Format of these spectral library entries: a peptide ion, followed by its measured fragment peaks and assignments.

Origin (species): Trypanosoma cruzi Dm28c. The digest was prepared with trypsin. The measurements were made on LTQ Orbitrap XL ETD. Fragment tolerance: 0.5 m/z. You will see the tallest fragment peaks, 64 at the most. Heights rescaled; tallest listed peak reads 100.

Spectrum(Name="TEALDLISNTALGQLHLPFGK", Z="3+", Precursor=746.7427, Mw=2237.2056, mz=[231.14, 302.06, 448.19, 500.27, 508.34, 512.26, 530.33, 552.53, 555.25, 559.09, 561.29, 591.07, 595.93, 607.26, 611.42, 625.26, 626.31, 641.54, 643.35, 653.30, 657.39, 664.55, 670.23, 675.32, 680.42, 698.55, 699.47, 701.27, 702.39, 710.38, 711.33, 713.52, 714.38, 719.31, 724.54, 770.40, 784.42, 789.68, 790.60, 798.60, 799.53, 811.74, 831.29, 837.60, 855.18, 855.93, 856.59, 883.48, 904.66, 912.66, 913.55, 922.54, 924.34, 928.53, 966.55, 969.27, 970.31, 995.69, 996.57, 997.55, 998.47, 1004.77, 1005.65, 1035.63], intensity=[6.03, 11.80, 23.60, 5.29, 5.62, 9.01, 6.78, 5.76, 9.36, 11.96, 8.72, 6.37, 5.21, 5.42, 35.30, 13.62, 6.62, 7.54, 9.27, 5.16, 6.97, 6.98, 5.30, 5.86, 7.16, 24.83, 10.22, 5.94, 8.50, 5.67, 7.36, 6.99, 5.83, 6.16, 6.62, 8.04, 5.96, 5.08, 5.62, 66.85, 18.98, 7.91, 6.57, 11.51, 49.83, 11.32, 5.51, 9.72, 5.26, 88.09, 41.92, 5.32, 5.39, 5.58, 6.71, 35.82, 12.12, 7.24, 12.54, 7.93, 6.63, 100.00, 34.86, 9.44], ann=["b2", "b3", "y4", "", "", "b5-H2O", "", "", "y10^2", "", "y5", "y11^2", "", "", "", "b6-H2O", "b6-H2O 13C", "", "b6", "", "", "", "", "", "y6-H2O", "y13^2", "", "", "", "", "", "", "", "", "", "", "", "", "", "y15^2", "", "", "", "", "y16^2", "", "", "", "", "y17^2", "", "y8-NH3", "", "", "", "y18^2", "", "", "y9", "y9 13C", "", "y19^2", "", ""])
Assignment confidence: high